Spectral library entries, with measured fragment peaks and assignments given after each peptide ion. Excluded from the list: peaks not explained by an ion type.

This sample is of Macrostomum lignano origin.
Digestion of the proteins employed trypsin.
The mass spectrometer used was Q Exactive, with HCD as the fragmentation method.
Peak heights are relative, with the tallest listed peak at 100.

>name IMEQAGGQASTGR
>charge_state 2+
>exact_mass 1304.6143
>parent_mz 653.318
ProductMz	RA	assignment
101.0717	14	imm Q
102.0557	10	imm E
104.0535	11	imm M
112.0876	3	imm R-NH3
129.0661	16	AG internal
158.0926	2	y1-NH3+
172.1084	2	QA-CO internal
175.1193	20	y1+
200.1030	9	QA internal
215.1151	1	y2-NH3+
217.1373	95	a2+
230.1139	2	EQ-CO internal
232.1404	9	y2+
233.0959	6	ME-CO internal
240.0983	29	EQ-H2O internal
243.1092	2	GGQ internal
245.1322	41	b2+
257.1242	2	QAG internal
258.1089	17	EQ internal
261.0907	19	ME internal
311.1349	14	EQA-H2O internal
314.1462	4	QAGG internal
329.1464	5	EQA internal
333.1874	8	y3+
358.6707	1	y8-NH3++
374.1747	14	b3+
389.1487	17	MEQ internal
420.2208	24	y4+
457.7253	13	y10-H2O++
460.1866	10	MEQA internal
491.2576	26	y5+
502.2323	5	b4+
573.2673	3	b5+
602.2905	2	y6-NH3+
619.3176	11	y6+
676.3380	24	y7+
716.3353	4	y8-NH3+
733.3599	100	y8+
804.3974	92	y9+
914.4404	3	y10-H2O+
915.4269	15	y10-NH3+
932.4567	39	y10+
1043.4865	9	y11-H2O+
1044.4753	2	y11-NH3+
1061.4971	52	y11+
1192.5427	11	y12+
$$$$
Estimated probability: 99%